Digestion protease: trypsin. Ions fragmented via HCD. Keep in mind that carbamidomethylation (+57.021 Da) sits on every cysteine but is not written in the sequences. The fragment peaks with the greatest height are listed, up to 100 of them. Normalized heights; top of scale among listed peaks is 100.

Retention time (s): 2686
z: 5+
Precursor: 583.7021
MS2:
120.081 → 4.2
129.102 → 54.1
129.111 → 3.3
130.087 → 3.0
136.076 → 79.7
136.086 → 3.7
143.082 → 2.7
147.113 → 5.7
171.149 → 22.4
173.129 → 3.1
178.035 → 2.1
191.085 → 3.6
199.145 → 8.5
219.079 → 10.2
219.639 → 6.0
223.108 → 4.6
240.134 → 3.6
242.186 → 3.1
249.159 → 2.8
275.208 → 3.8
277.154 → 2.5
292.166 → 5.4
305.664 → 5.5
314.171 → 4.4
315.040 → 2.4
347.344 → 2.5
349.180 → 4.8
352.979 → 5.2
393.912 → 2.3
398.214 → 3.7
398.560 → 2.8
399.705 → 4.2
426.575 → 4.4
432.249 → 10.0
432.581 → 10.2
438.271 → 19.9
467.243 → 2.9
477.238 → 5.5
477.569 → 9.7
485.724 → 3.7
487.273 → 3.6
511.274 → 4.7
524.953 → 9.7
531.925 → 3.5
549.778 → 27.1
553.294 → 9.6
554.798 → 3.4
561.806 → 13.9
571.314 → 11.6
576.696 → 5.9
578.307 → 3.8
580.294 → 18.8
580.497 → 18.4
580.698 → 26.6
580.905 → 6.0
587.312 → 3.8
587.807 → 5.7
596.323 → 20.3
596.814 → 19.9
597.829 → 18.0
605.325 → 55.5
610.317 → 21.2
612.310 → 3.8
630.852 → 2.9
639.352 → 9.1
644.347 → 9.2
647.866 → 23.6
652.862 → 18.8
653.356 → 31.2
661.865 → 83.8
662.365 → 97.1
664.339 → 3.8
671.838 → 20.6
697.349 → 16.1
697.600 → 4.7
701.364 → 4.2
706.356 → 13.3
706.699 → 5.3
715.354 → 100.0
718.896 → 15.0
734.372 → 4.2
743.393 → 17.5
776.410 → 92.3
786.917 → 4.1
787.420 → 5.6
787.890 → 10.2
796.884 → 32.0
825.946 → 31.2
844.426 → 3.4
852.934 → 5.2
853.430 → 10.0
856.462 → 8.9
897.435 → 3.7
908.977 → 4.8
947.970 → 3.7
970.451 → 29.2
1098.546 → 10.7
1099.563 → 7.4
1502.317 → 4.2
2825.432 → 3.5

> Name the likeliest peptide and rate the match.
KEFRKNFATSLYSMIKGDTSGDYKK
Confidence: 99%

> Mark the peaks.
120.081 (F immonium), 129.102 (y_1-H2O), 130.087 (y_1-NH3), 136.076 (Y immonium), 147.113 (y_1), 191.085 (internal SM-CO), 219.079 (internal SM), 219.639 (y_3++), 240.134 (b_2-H2O), 242.186 (internal IK), 275.208 (y_2), 277.154 (y_4++), 292.166 (internal YK), 305.664 (y_5++), 349.180 (y_6++), 399.705 (y_7++), 438.271 (y_3), 467.243 (b_7-NH3++), 477.238 (y_13+++), 485.724 (y_9++), 511.274 (b_8++), 524.953 (b_13+++), 549.778 (y_10++), 553.294 (y_4), 561.806 (b_9++), 580.294 (parent-NH3^5), 580.497 (parent-NH3^5 13C), 580.698 (parent-NH3^5 13C2), 596.323 (b_10-H2O++), 596.814 (b_10-NH3++), 605.325 (b_10++), 610.317 (y_5), 652.862 (b_11-H2O++), 653.356 (b_11-NH3++), 661.865 (b_11++), 662.365 (b_11++ 13C), 671.838 (y_12++), 697.349 (y_6), 706.356 (b_18+++), 715.354 (y_13++), 743.393 (b_12++), 786.917 (b_13++), 787.420 (b_13++ 13C), 787.890 (y_14-H2O++), 796.884 (y_14++), 844.426 (y_15-H2O++), 853.430 (y_15++), 908.977 (b_15++), 970.451 (y_9), 1098.546 (y_10)

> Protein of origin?
Annexin A5 (ANXA5, P08758), residues 286 to 310.

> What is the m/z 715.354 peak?
For m/z 715.354, the assignment is y_13++: the last 13 residues (SMIKGDTSGDYKK), charge 2+.

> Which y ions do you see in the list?
y1, y2, y3, y4, y5, y6, y7, y9, y10, y12, y13, y14 and y15.